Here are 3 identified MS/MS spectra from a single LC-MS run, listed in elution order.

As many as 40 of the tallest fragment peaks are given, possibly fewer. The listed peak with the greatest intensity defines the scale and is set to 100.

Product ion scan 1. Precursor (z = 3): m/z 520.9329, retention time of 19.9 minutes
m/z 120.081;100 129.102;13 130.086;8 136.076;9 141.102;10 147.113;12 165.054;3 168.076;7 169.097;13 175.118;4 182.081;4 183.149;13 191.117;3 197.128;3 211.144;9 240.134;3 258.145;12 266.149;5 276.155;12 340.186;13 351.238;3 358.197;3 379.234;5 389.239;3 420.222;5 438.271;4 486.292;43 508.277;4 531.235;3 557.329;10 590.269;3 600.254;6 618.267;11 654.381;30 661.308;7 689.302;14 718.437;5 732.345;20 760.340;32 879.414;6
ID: C[+58.0055]RVNSAAFPAPIEK, probability 0.90
Ion assignments:
m/z 120.081;100(imm F) 129.102;13(y1-H2O) 130.086;8(y1-NH3) 136.076;9(none) 141.102;10(int(PA-CO)) 147.113;12(y1) 165.054;3(none) 168.076;7(none) 169.097;13(int(PA)) 175.118;4(none) 182.081;4(none) 183.149;13(int(PI-CO)) 191.117;3(none) 197.128;3(none) 211.144;9(int(PI)) 240.134;3(none) 258.145;12(y2-H2O) 266.149;5(int(PAP)) 276.155;12(y2) 340.186;13(int(PIE)) 351.238;3(none) 358.197;3(none) 379.234;5(int(PAPI)) 389.239;3(y3) 420.222;5(none) 438.271;4(none) 486.292;43(y4) 508.277;4(int(PAPIE)) 531.235;3(b4) 557.329;10(y5) 590.269;3(a5) 600.254;6(b5-H2O) 618.267;11(b5) 654.381;30(y6) 661.308;7(a6) 689.302;14(b6) 718.437;5(none) 732.345;20(a7) 760.340;32(b7) 879.414;6(none)

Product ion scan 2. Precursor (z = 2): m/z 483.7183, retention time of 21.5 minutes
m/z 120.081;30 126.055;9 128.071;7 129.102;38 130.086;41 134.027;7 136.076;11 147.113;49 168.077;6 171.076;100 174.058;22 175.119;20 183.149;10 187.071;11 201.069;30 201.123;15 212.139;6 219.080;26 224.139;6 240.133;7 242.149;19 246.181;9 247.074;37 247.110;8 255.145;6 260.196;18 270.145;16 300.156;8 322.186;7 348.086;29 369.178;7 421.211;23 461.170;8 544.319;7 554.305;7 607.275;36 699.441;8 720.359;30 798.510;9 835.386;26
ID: MDLGEC[+58.0055]LK, probability 0.90
From protein: Putative RNA-binding protein Luc7-like 2 (Luc7l2, Q7TNC4) | Residues: 54-61
Ion assignments:
m/z 120.081;30(none) 126.055;9(none) 128.071;7(none) 129.102;38(y1-H2O) 130.086;41(y1-NH3) 134.027;7(none) 136.076;11(none) 147.113;49(y1) 168.077;6(none) 171.076;100(none) 174.058;22(none) 175.119;20(none) 183.149;10(none) 187.071;11(none) 201.069;30(none) 201.123;15(none) 212.139;6(none) 219.080;26(a2) 224.139;6(none) 240.133;7(none) 242.149;19(none) 246.181;9(none) 247.074;37(b2) 247.110;8(none) 255.145;6(none) 260.196;18(y2) 270.145;16(none) 300.156;8(int(LGE)) 322.186;7(none) 348.086;29(int(GEC[+58.0055])) 369.178;7(none) 421.211;23(y3) 461.170;8(int(LGEC[+58.0055])) 544.319;7(none) 554.305;7(none) 607.275;36(y5) 699.441;8(none) 720.359;30(y6) 798.510;9(none) 835.386;26(y7)

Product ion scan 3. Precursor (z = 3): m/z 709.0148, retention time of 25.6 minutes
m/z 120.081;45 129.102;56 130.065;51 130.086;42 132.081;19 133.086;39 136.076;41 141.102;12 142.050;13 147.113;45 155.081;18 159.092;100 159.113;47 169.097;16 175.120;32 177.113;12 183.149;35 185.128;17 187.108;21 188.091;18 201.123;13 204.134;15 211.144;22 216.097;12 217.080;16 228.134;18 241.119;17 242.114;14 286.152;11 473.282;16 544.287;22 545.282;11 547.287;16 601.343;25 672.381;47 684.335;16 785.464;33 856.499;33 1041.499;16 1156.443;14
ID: C[+58.0055]THWAEGGQGALALAQAVQR, probability 0.90
From protein: C-1-tetrahydrofolate synthase, cytoplasmic (Mthfd1, Q922D8) | Residues: 785-804
Ion assignments:
m/z 120.081;45(none) 129.102;56(none) 130.065;51(none) 130.086;42(none) 132.081;19(none) 133.086;39(none) 136.076;41(none) 141.102;12(none) 142.050;13(none) 147.113;45(none) 155.081;18(none) 159.092;100(imm W) 159.113;47(none) 169.097;16(none) 175.120;32(y1) 177.113;12(none) 183.149;35(none) 185.128;17(none) 187.108;21(none) 188.091;18(none) 201.123;13(none) 204.134;15(none) 211.144;22(none) 216.097;12(none) 217.080;16(none) 228.134;18(none) 241.119;17(none) 242.114;14(none) 286.152;11(y2-NH3) 473.282;16(y4) 544.287;22(none) 545.282;11(none) 547.287;16(none) 601.343;25(y5) 672.381;47(y6) 684.335;16(none) 785.464;33(y7) 856.499;33(y8) 1041.499;16(none) 1156.443;14(b11)

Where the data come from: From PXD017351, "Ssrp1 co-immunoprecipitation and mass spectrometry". The sample was taken from Mus musculus. Anti-HA magnetic bead immunoprecipitation from cell lysates, SDS elution, SDS-PAGE, digestion and labelling; EASY-nLC 1200 coupled to Q Exactive HF-X; searched with Proteome Discoverer 2.2. The sample: strain: E14 embryonic stem cells; material: cells; treatment: bait: 3HA-Ssrp1; extract: anti-HA immunoprecipitation. The protease here was trypsin. Fragmentation type: HCD.